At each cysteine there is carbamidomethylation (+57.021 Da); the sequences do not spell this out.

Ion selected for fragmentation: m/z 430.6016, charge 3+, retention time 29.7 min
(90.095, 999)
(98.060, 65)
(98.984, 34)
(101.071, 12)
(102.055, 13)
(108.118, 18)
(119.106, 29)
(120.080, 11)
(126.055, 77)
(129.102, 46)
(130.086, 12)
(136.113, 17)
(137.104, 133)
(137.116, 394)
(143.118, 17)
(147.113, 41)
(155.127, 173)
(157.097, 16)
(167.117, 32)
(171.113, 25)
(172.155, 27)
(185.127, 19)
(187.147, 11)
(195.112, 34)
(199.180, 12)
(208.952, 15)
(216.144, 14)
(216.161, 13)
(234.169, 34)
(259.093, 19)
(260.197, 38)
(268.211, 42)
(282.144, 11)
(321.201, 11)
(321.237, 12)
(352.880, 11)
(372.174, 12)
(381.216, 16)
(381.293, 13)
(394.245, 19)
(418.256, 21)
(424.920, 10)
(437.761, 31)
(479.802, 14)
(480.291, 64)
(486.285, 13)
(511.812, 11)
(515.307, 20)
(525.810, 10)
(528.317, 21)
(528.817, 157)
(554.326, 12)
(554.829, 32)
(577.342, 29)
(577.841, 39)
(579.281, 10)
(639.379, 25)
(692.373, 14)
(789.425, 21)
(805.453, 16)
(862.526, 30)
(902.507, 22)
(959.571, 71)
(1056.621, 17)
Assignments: {"155.127": "y1", "268.211": "y2", "381.293": "y3", "639.379": "y5", "862.526": "y7", "959.571": "y8", "480.291": "y8²⁺", "1056.621": "y9", "528.817": "y9²⁺", "352.880": "y9³⁺", "577.342": "y10²⁺", "234.169": "b2", "515.307": "b5", "137.116": "y1-H2O", "216.161": "b2-H2O", "424.920": "parent-NH3³⁺", "282.144": "internal PPS", "321.201": "internal PSK(+8)", "372.174": "internal EEL", "418.256": "internal PPSK(+8)", "692.373": "internal PSK(+8)EEL", "102.055": "imm. E", "577.841": "y10²⁺ M+1"}
Assignment: K(+8)PPPSK(+8)EELLK(+8)
Probability correct: 0.99
Elemental formula: C40[13C]18H100N8[15N]6O17; Precursor error: +1.0 ppm; Intensity explained: 38%; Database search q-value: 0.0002; Neutral mass: 1288.783 Da

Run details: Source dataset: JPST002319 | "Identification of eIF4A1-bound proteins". The sample analysed here came from Homo sapiens. Sample conditions: strain: HEK293; material: cells; extract: streptavidin pulldown; silac mix: light naive cells vs heavy SBP-tagged eIF4A1-expressing cells. Proteins were proteolysed with trypsin. Spectra were acquired on Q Exactive.